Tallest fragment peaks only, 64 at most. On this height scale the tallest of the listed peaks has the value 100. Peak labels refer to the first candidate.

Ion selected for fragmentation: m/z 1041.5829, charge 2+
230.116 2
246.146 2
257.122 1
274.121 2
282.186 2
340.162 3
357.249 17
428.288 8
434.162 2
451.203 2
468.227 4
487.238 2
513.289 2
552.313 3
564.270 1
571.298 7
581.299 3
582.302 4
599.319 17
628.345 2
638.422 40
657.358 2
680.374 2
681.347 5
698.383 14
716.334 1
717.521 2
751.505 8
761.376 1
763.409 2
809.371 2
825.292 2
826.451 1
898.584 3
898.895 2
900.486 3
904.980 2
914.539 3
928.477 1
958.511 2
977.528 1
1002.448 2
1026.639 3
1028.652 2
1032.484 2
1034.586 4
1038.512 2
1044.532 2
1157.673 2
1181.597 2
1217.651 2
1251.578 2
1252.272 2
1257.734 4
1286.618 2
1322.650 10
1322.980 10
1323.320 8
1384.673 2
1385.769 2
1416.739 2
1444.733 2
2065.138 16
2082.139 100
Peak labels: 638.42 (y(6)), 599.32 (b(6)), 357.25 (y(3)), 698.38 (b(7)), 428.29 (y(4)), 751.51 (y(7)), 681.35 (b(7)-NH3), 468.23 (b(5)-H2O), 1026.64 (y(9)), 581.30 (b(6)-H2O), 340.16 (b(4)-H2O), 898.58 (y(8)), 1444.73 (b(13)), 680.37 (b(7)-H2O), 1416.74 (a(13)), 1038.51 (b(10)-H2O), 257.12 (b(3)), 826.45 (b(8))
Proposed sequence: NAATQIVQTEQFLPLAPLK (prob. 0.50); else NAATQIVQTEQFLPLAPIK (prob. 0.50)
Precursor neutral mass: 2081.151 Da

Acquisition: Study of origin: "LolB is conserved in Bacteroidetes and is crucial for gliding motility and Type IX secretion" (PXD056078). The sample material stems from Flavobacterium johnsoniae. Digestion enzyme: trypsin. Measured on timsTOF Pro.